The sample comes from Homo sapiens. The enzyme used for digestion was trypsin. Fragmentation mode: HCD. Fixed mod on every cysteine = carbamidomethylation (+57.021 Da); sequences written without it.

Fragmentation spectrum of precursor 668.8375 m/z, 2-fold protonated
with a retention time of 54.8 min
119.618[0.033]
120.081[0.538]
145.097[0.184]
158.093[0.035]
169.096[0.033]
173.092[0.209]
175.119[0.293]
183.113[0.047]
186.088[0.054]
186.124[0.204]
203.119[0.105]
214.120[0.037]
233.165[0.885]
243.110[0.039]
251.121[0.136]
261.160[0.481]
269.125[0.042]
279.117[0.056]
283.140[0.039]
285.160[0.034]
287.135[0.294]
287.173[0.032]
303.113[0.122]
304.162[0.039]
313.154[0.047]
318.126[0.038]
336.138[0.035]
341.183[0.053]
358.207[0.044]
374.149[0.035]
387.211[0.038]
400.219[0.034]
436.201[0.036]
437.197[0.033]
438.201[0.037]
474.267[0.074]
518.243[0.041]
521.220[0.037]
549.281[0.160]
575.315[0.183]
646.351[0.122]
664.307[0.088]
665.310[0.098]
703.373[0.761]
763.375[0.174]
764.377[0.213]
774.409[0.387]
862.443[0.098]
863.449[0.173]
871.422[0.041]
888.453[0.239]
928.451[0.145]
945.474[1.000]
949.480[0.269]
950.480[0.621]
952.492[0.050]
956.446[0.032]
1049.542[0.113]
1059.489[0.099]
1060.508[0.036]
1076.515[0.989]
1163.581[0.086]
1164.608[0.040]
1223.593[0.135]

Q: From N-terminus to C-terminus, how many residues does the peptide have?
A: It has 13 residues.

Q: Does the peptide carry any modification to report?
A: Nope.

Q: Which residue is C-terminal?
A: Arginine (R).

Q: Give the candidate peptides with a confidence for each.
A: IFMGNAGATGLER 0.99

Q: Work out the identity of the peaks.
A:
ion	m/z
Imm-F	120.081
internal AT-28	145.097
y(1)-17	158.093
internal AT	173.092
y(1)	175.119
internal NA	186.088
a(2)	233.165
internal GNA	243.110
internal FM-28	251.121
b(2)	261.160
internal FM	279.117
y(2)-17	287.135
internal MGN	303.113
y(2)	304.162
internal FMG	336.138
internal MGNA	374.149
y(3)-17	400.219
y(4)	474.267
y(5)	575.315
y(6)	646.351
y(7)	703.373
y(8)	774.409
y(9)-17	871.422
y(9)	888.453
y(10)-17	928.451
y(10)	945.474
y(11)-17	1059.489
y(11)	1076.515
y(12)	1223.593

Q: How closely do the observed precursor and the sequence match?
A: The error is -0.1 ppm relative to the theoretical m/z of 668.8375.

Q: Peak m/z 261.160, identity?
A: m/z 261.160 is labelled b(2), which refers to the first 2 residues (IF), charge 1+.